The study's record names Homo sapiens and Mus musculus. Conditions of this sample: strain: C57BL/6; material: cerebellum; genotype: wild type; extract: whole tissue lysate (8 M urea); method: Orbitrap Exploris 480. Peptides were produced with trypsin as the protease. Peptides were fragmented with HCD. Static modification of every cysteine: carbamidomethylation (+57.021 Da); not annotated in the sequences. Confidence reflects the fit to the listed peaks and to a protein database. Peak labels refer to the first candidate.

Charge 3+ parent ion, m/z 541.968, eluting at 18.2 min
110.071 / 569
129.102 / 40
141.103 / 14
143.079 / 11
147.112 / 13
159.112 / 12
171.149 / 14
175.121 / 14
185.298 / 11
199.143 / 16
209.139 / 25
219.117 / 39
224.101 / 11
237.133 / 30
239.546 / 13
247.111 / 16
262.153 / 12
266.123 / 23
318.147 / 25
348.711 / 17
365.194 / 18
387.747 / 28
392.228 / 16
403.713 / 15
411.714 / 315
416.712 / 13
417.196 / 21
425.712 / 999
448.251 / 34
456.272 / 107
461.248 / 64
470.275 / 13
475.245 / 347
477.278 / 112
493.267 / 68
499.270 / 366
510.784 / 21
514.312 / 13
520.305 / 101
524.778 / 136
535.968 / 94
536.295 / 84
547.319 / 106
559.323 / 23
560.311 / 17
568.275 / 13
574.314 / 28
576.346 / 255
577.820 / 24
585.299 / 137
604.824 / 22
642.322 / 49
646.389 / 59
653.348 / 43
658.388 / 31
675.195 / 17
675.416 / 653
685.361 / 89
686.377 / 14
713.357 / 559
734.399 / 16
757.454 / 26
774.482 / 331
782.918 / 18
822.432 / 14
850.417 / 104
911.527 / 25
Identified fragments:
| m/z | ion |
|---|---|
| 425.712 | b8^2 |
| 675.416 | y6 |
| 110.071 | H immonium |
| 713.357 | b7 |
| 475.245 | b9^2 |
| 774.482 | y7 |
| 576.346 | y5 |
| 585.299 | b5 |
| 524.778 | b10^2 |
| 477.278 | y4 |
| 456.272 | y8^2 |
| 850.417 | b8 |
| 520.305 | y10^2 |
| 535.968 | precursor-18^3 |
| 685.361 | a7 |
| 536.295 | precursor-17^3 |
| 642.322 | b6 |
| 129.102 | y1-18 |
| 658.388 | y6-17 |
| 237.133 | int. HV |
| 387.747 | y7^2 |
| 574.314 | b11^2 |
| 757.454 | y7-17 |
| 209.139 | int. HV-28 |
| 577.820 | y11^2 |
| 266.123 | int. GAH |
| 559.323 | y5-17 |
| 417.196 | b8-17^2 |
| 365.194 | int. GAHV |
| 199.143 | int. VV |
| 734.399 | y14^2 |
| 171.149 | int. VV-28 |
| 416.712 | b8-18^2 |
| 470.275 | b4 |
| 147.112 | y1 |
| 568.275 | b5-17 |
Best candidate: RLAEDGAHVVVSSRK - 0.99
Modified residues: none
Chemical formula: C68H118N24O22
Explained intensity: 78%
From protein: Dehydrogenase/reductase SDR family member 4 (Dhrs4, Q99LB2)
Organism: Mus musculus
Neutral mass: 1622.882 Da